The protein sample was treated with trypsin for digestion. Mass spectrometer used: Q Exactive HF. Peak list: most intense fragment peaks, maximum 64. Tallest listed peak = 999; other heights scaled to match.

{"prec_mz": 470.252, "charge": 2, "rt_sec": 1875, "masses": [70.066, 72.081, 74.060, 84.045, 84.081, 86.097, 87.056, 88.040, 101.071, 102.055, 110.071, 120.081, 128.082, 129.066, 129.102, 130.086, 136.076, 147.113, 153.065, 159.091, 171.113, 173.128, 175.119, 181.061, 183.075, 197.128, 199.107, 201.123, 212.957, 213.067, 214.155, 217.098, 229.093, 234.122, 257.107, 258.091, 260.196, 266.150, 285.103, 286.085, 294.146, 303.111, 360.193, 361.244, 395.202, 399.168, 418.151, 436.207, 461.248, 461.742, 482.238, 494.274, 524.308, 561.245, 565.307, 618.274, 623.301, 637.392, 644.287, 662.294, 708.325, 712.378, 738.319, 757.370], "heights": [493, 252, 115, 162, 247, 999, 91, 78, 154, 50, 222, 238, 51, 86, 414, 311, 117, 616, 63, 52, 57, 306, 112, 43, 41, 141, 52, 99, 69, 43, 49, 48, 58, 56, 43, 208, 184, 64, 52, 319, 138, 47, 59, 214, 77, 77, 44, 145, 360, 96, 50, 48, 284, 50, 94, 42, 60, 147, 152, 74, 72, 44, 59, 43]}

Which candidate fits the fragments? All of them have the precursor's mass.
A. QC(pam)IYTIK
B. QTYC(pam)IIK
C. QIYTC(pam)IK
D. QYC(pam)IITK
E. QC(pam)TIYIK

A; QC(pam)IYTIK. Ion types: b and y; matched: 6 for A, 2 for B, 2 for C, 2 for D and 4 for E.

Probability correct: 99%
Peak labels: {"T immonium": 74.060, "Q-NH3 immonium": 84.045, "K-NH3 immonium": 84.081, "L/I immonium": 86.097, "a1": 101.071, "y1-H2O": 129.102, "y1-NH3": 130.086, "Y immonium": 136.076, "y1": 147.113, "y2": 260.196, "b2-H2O": 285.103, "b2-NH3": 286.085, "b2": 303.111, "y3": 361.244, "b3-NH3": 399.168, "parent-H2O++": 461.248, "parent-NH3++": 461.742, "y4": 524.308, "b4-H2O": 561.245, "y5": 637.392, "b5-H2O": 662.294}
Likely interfering peptide: NNFAVGYR (2+, m/z 470.73): y1 175.119, b2 229.093, y3 395.202, y4 494.274, y5 565.307, y6 712.378